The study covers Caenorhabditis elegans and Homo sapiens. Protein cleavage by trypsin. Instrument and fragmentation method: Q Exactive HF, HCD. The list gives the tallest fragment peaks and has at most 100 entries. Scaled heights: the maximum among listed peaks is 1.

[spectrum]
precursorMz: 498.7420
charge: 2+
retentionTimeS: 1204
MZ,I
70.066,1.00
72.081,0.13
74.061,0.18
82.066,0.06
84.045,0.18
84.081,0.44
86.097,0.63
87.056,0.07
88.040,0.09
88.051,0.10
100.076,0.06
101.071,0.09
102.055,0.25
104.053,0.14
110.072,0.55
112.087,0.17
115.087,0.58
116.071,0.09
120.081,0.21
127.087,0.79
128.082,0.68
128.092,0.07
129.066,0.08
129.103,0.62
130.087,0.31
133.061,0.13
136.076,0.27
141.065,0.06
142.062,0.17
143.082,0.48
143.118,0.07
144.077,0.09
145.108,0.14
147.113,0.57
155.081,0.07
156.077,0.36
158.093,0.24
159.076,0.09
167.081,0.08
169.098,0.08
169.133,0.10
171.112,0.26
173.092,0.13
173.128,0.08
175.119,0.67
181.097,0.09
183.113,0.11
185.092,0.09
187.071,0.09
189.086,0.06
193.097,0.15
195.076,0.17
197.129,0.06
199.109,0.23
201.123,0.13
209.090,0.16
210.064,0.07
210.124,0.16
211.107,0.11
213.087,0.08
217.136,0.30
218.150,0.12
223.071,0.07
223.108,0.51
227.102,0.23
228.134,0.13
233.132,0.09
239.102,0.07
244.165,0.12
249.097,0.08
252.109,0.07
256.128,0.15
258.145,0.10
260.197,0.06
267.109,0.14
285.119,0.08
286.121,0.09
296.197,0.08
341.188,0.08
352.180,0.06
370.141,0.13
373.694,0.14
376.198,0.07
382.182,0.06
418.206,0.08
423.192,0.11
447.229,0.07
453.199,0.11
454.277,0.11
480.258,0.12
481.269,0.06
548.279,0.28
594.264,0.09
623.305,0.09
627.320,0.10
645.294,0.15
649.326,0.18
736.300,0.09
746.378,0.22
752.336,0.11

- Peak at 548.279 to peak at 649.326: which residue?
  Subtraction gives 101.047, which matches the residue mass of threonine (T) (101.048).

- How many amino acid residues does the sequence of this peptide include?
  Number of residues: 10.

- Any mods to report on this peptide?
  No modifications to list.

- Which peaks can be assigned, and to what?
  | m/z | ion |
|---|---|
| 70.066 | imm(P) |
| 74.061 | imm(T) |
| 112.087 | imm(R-NH3) |
| 136.076 | imm(Y) |
| 158.093 | y1-NH3 |
| 175.119 | y1 |
| 223.108 | a2 |
| 373.694 | y8++ |
| 376.198 | y4 |
| 447.229 | y5 |
| 548.279 | y6 |
| 649.326 | y7 |
| 746.378 | y8 |

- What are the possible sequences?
  SYPTTAGSGR
Match confidence: high, 99%

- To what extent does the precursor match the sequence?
  Expected m/z 498.7409; deviation +2.2 ppm.

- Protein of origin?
  Protein CDV3 homolog (CELE_F42A10.5, Q20310, Caenorhabditis elegans), residues 212 to 221.

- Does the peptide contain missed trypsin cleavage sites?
  No site was missed.